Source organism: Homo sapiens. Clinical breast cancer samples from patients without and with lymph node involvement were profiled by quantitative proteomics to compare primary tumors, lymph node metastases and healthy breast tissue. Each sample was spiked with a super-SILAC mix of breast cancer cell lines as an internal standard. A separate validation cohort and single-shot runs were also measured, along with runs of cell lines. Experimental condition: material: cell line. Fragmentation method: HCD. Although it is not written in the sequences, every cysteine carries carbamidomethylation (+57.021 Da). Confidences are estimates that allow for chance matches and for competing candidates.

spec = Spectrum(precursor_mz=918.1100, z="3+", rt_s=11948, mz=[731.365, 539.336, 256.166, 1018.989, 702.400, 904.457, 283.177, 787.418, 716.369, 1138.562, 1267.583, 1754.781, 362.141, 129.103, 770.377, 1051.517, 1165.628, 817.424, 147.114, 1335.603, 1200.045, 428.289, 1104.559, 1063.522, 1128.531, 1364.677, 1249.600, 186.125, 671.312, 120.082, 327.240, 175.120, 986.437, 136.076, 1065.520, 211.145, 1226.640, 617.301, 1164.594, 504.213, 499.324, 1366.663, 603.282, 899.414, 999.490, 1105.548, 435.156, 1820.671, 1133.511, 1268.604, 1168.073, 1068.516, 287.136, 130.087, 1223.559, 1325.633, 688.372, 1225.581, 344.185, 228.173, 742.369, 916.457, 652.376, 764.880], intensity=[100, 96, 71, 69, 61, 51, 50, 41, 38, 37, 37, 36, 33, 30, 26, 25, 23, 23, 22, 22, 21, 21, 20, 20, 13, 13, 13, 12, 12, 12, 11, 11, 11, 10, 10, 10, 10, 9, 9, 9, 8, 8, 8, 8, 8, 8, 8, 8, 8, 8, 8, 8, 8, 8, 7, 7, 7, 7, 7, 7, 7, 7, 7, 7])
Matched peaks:
ion	m/z
y1	175.12
y5	539.34
y6	702.40
y7	817.42
y8	904.46
y9	1051.52
y10	1138.56
y11	1267.58
y12	1366.66
y15	1754.78
y18^2+	1018.99
y19^2+	1068.52
b3	256.17
b6	617.30
b7	716.37
b12	1226.64
y11-H2O	1249.60
y20-NH3^2+	1133.51
a3	228.17
a7	688.37
internal GK	186.13
internal PL	211.15
internal PGK	283.18
internal VDM(ox)	362.14
imm F	120.08
imm Y	136.08
Match: AAIVDM(ox)VPGKPMCVESFSDYPPLGR
How sure: confident
Modified residues: oxidation on M6 | Formula: C121H190N30O37S3 | Calculated mass: 2751.3070 Da | Bonds covered: 14 of 24 | Neutral mass: 2751.308 Da